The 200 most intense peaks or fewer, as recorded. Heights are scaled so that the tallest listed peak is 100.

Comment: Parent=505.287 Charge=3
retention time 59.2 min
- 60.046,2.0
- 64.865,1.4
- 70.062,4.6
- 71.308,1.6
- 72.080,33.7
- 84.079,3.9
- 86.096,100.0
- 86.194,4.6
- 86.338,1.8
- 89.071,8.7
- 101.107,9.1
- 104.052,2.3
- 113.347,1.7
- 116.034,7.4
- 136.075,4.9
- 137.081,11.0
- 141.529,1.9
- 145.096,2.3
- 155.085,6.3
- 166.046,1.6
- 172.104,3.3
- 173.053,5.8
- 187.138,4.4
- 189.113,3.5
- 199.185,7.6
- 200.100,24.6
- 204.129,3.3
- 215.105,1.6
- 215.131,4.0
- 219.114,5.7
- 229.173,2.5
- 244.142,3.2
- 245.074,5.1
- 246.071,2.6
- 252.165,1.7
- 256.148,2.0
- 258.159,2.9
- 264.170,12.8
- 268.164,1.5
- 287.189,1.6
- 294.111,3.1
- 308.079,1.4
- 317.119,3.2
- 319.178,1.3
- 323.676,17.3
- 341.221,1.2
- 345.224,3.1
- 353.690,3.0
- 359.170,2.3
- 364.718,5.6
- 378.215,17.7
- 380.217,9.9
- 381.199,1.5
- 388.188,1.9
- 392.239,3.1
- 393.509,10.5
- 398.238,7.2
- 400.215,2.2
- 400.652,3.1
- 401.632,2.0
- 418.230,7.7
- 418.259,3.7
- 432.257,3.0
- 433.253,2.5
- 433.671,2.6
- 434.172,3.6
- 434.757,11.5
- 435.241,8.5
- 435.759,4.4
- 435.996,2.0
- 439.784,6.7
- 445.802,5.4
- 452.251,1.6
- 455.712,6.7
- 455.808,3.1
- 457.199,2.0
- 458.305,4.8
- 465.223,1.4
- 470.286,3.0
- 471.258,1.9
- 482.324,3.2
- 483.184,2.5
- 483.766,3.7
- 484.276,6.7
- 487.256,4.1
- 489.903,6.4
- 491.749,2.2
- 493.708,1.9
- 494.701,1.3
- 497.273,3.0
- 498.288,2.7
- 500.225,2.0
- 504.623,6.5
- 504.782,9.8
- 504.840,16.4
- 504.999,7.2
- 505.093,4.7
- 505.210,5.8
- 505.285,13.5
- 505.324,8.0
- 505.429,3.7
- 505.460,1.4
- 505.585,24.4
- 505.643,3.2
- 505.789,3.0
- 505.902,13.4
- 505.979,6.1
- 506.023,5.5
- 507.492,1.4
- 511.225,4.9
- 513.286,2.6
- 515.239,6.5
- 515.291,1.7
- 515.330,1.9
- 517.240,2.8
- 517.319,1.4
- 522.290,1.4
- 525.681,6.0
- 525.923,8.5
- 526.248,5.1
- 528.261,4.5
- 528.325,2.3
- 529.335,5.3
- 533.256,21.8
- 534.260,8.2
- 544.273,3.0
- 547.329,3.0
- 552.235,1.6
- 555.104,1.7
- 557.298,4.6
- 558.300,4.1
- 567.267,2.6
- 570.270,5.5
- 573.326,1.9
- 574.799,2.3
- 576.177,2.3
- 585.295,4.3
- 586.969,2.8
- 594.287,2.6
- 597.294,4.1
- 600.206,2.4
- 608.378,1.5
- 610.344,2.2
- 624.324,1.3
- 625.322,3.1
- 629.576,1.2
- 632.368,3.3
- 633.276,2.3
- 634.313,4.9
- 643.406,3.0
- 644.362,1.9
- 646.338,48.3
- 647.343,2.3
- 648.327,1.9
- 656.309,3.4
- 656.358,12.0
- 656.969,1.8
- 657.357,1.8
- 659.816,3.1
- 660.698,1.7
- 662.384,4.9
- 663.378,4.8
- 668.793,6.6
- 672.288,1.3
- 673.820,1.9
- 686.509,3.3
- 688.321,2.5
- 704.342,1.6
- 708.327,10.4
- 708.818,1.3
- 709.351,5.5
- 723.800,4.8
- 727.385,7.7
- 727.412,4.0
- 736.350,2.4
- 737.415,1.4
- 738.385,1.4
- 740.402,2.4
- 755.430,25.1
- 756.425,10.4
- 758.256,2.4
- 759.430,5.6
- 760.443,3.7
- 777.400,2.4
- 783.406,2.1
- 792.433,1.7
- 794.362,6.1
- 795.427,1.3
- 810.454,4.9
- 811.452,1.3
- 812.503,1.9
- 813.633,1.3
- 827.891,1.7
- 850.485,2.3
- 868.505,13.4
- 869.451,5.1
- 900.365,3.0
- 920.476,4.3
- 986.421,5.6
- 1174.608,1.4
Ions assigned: 145.096: y3++; 418.230: y4; 533.256: y5; 646.338: y6; 323.676: y6++; 759.430: y7; 380.217: y7++; 487.256: y9++; 656.358: b6; 755.430: b7; 378.215: b7++; 868.505: b8; 434.757: b8++; 400.215: y4-H2O; 515.239: y5-H2O; 737.415: b7-H2O; 850.485: b8-H2O; 505.285: precursor+++; 245.074: internal DE; 72.080: imm(V); 84.079: imm(K-NH3); 86.096: imm(L/I); 101.107: imm(K); 534.260: y5 M+1; 647.343: y6 M+1; 657.357: b6 M+1
Candidates, best first:
1) VKLEADVILDEAAK (prob. 0.90)
Calculated monoisotopic mass: 1512.8399 Da; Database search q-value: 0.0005; Precursor neutral mass: 1512.839 Da; Residues whose order the peaks leave open: V1-A5, A12-K14

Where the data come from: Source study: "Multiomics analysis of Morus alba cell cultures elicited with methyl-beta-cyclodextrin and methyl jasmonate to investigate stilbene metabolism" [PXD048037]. The sample analysed here came from Morus alba. Sample conditions: material: suspension culture cells; extract: total protein, phenol extraction, tryptic digest. Proteins were digested with trypsin. Tandem mass spectra were obtained on 6550 iFunnel Q-TOF LC/MS by means of CID fragmentation.